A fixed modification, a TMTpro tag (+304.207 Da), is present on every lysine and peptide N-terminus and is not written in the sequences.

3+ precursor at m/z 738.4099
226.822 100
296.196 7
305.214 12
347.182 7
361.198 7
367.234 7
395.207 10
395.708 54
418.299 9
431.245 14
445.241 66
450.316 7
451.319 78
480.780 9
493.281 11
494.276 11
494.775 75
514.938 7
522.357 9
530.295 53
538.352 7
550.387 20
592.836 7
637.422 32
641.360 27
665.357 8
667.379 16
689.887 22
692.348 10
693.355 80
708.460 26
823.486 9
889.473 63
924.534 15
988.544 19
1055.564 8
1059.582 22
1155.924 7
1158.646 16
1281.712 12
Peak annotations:
y1 +K: 451.32
y2 +V: 550.39
y3 +S: 637.42
y4 +A: 708.46
y5 +D: 823.49
y6 +T: 924.53
y7 +M: 1055.56
b4: 693.36
b6 +PV: 889.47
b7 +V: 988.54
b8 +A: 1059.58
b9 +V: 1158.65
a4: 665.36
int PVV: 296.20
int APVV: 367.23
cleaved tag: 305.21
Possible identities:
  MEGAPVVAVMTDASVK 99%
Elemental formula: C84[13C]14H167N19[15N]4O29S2
Calculated monoisotopic mass: 2212.2093 Da
Bond coverage: 11 of 15
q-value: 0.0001
Observed mass: 2212.208 Da

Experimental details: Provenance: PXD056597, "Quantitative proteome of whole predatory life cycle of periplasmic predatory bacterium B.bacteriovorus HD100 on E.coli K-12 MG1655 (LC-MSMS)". The sample analysed here came from Bdellovibrio bacteriovorus HD100. Experimental condition: strain: HD100 and K-12 MG1655; material: cell pellet; genotype: wild type; medium: Ca/HEPES buffer. Proteolytic enzyme: trypsin. The experiment used Orbitrap Fusion Lumos as its mass spectrometer.